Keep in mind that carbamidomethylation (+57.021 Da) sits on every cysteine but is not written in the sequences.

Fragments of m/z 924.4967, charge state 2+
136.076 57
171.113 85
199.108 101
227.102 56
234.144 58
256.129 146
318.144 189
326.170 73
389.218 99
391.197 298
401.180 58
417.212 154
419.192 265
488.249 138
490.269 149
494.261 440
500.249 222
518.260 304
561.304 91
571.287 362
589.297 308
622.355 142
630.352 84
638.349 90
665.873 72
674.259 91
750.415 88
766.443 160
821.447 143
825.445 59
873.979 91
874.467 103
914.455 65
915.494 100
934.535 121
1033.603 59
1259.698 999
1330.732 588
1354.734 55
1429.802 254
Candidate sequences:
1. TPGYVAPEVLAQKPYSK - 0.99
PTMs: none
Formula: C86H134N20O25
Precursor mass error: -2.2 ppm
Matched intensity: 95%
Bond coverage: 13 of 16
Neutral mass: 1846.979 Da
Assignments:
136.076 57 Imm-Y
171.113 85 a2+
199.108 101 b2+
227.102 56 internal PE
234.144 58 y2+
256.129 146 b3+
318.144 189 internal PGY
326.170 73 internal PEV
389.218 99 internal KPY
391.197 298 a4+
401.180 58 b4-H2O+
417.212 154 internal PGYV
419.192 265 b4+
488.249 138 internal PGYVA
490.269 149 a5+
494.261 440 y4+
500.249 222 b5-H2O+
518.260 304 b5+
561.304 91 a6+
571.287 362 b6-H2O+
589.297 308 b6+
622.355 142 y5+
630.352 84 y11++
638.349 90 internal PEVLAQ
665.873 72 y12++
674.259 91 ?
750.415 88 y6+
766.443 160 ?
821.447 143 y7+
825.445 59 y15++
873.979 91 y16++
874.467 103 ?
914.455 65 b9+
915.494 100 precursor-H2O++
934.535 121 y8+
1033.603 59 y9+
1259.698 999 y11+
1330.732 588 y12+
1354.734 55 b13+
1429.802 254 y13+

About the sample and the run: The sample under study is from Homo sapiens. Which fragmentation method? HCD.